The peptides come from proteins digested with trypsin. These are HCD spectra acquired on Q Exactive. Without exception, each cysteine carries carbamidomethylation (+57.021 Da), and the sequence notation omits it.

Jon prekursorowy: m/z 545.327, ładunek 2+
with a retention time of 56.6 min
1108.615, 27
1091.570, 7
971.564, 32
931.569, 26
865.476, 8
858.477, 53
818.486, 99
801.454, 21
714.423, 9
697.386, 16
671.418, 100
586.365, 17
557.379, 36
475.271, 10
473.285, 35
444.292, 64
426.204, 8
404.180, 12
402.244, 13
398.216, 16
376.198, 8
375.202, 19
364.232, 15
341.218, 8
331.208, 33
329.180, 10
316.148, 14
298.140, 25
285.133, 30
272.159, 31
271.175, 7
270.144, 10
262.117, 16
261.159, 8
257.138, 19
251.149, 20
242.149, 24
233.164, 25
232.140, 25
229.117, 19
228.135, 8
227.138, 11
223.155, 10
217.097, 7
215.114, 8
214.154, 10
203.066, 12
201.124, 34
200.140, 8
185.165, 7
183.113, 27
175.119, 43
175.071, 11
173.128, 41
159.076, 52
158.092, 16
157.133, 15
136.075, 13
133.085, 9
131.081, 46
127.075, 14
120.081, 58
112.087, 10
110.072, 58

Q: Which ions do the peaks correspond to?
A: y1 175.119 | y2 232.140 | y3 331.208 | y4 444.292 | y5 557.379 | y6 671.418 | y7 818.486 | y8 931.569 | b2 159.076 | b3 272.159 | y1-NH3 158.092 | y2-NH3 215.114 | y7-NH3 801.454 | a2 131.081 | internal-NL-CO 200.140 | internal-NL 228.135 | internal-LF-CO 233.164 | internal-LF 261.159 | internal-FN 262.117 | internal-NLI 341.218 | internal-LFN 375.202 | R-NH3 immonium 112.087 | F immonium 120.081

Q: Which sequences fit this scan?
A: SALFNLIVGR (prob. 0.99)

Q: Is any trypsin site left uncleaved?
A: No site was missed.

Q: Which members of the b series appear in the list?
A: b2 and b3.